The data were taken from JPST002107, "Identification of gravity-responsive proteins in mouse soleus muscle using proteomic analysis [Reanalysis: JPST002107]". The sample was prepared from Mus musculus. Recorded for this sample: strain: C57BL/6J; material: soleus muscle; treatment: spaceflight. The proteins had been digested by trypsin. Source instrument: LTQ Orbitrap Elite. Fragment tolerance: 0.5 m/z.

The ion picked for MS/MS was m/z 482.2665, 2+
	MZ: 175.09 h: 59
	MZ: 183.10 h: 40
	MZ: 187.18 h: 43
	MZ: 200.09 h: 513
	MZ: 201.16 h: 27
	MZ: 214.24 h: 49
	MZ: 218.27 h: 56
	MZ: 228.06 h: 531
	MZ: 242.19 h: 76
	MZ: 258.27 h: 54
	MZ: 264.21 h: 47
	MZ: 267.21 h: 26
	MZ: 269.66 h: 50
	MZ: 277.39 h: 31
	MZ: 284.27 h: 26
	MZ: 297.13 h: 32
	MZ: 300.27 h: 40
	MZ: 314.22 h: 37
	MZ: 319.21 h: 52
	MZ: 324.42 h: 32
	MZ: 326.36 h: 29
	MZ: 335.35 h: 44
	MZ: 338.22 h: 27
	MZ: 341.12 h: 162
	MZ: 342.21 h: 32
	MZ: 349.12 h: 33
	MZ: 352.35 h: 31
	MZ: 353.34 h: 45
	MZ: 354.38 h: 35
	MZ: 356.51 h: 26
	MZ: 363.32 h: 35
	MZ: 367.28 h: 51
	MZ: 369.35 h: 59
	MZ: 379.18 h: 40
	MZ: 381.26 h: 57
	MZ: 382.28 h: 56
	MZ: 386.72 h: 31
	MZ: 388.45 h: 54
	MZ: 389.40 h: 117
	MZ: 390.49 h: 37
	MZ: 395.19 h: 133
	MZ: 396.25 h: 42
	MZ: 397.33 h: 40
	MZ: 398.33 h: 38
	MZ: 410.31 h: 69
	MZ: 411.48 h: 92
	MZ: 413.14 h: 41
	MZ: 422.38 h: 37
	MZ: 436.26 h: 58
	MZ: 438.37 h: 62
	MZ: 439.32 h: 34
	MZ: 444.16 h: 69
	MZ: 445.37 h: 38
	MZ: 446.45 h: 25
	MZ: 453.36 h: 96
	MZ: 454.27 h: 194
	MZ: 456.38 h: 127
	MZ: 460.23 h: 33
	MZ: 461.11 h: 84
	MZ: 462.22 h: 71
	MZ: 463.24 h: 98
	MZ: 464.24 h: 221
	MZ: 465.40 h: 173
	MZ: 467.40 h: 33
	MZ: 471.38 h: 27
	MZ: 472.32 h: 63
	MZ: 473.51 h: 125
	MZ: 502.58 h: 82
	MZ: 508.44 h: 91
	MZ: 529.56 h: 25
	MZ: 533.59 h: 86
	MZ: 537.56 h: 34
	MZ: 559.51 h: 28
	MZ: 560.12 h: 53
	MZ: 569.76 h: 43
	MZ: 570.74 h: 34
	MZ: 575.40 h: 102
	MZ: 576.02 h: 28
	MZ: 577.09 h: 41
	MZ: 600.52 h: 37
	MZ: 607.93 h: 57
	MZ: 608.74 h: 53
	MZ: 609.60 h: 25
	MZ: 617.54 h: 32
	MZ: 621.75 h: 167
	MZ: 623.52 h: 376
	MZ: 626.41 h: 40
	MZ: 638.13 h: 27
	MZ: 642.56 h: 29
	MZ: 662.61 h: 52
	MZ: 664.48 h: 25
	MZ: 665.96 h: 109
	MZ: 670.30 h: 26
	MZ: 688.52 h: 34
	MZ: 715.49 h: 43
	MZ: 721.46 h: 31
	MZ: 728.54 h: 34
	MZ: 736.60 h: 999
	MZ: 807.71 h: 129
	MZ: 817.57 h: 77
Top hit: (+57.02)-VAIDLGYR
Confidence: 80%
Close rivals: another sequence or form (20%)
Fragment assignments:
200.09 a2
228.06 b2
338.22 y2
341.12 b3
395.19 y3
396.25 y3+i
438.37 b4-H2O
456.38 b4
473.51 prec-H2O²⁺
508.44 y4
623.52 y5
626.41 b6
736.60 y6
807.71 y7